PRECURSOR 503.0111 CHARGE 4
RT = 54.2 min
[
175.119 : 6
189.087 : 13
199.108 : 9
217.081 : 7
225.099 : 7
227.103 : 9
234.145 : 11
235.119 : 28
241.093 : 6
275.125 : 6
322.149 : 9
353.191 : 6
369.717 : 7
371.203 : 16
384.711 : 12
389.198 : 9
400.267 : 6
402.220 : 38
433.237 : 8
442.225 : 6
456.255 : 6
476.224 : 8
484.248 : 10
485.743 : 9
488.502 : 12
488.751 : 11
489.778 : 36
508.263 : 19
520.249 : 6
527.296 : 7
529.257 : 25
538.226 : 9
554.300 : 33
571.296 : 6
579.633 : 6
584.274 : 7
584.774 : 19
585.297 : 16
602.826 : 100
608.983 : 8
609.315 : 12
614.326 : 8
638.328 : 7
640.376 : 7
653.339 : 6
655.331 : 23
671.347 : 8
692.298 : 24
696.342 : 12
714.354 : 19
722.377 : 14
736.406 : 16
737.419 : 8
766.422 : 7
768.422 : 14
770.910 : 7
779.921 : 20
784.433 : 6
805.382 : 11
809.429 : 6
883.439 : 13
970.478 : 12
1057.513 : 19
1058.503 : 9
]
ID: SEPHSPGIPEIFRTASQR
Chance of being right: 99%
PTMs: none
Calculated mass: 2008.0126 Da
Precursor mass error: +1.3 ppm
Share of listed intensity explained: 40%
Measured neutral mass: 2008.015 Da
Order not fixed by the main ion series: S1-E2, P3-H4, P6-G7, F12-Q17
Fragment matches:
- 175.119: y1
- 189.087: a2
- 217.081: b2
- 322.149: internal PHS
- 402.220: y10³⁺
- 433.237: y7²⁺
- 476.224: internal PHSPG
- 489.778: y8²⁺
- 538.226: b5
- 554.300: y9²⁺
- 602.826: y10²⁺
- 692.298: b7
- 736.406: y13²⁺
- 770.910: y14-H2O²⁺
- 779.921: y14²⁺
- 805.382: b8

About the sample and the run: Species sampled: Homo sapiens. Conditions of this sample: strain: U2OS; treatment: hydroxyurea; time: 2 h; extract: His10-SUMO-2 conjugate purification (denaturing). The peptides result from digestion with trypsin. Precursor fragmentation: HCD.